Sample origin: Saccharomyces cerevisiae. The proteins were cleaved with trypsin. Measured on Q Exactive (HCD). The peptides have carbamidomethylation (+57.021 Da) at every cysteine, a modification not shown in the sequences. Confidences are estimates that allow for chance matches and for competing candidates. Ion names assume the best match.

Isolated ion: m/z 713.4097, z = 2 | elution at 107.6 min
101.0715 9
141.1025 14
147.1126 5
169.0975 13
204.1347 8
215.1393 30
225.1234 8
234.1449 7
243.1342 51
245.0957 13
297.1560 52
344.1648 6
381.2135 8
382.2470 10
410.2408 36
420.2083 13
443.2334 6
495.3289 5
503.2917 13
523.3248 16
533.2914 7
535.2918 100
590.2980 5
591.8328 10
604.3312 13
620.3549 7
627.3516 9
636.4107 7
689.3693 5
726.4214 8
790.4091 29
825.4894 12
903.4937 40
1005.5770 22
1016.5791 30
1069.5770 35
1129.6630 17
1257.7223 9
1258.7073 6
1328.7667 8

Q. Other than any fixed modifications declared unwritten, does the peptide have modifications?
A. No, there is none to report.

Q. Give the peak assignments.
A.
mz,ion
147.11,y_1
204.13,y_2
420.21,y_4
533.29,y_5
604.33,y_6
790.41,y_7
903.49,y_8
1016.58,y_9
1129.66,y_10
1257.72,y_11
1328.77,y_12
169.10,b_2
297.16,b_3
410.24,b_4
523.32,b_5
636.41,b_6
620.35,y_11-H2O++
141.10,a_2
382.25,a_4
495.33,a_5
101.07,immonium Q

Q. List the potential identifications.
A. {"PAQLIIWALSEGK": "99%"}

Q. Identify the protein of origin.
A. Eukaryotic translation initiation factor 2A (YGR054W, P53235), residues 208 to 220.

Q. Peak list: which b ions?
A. b2, b3, b4, b5 and b6.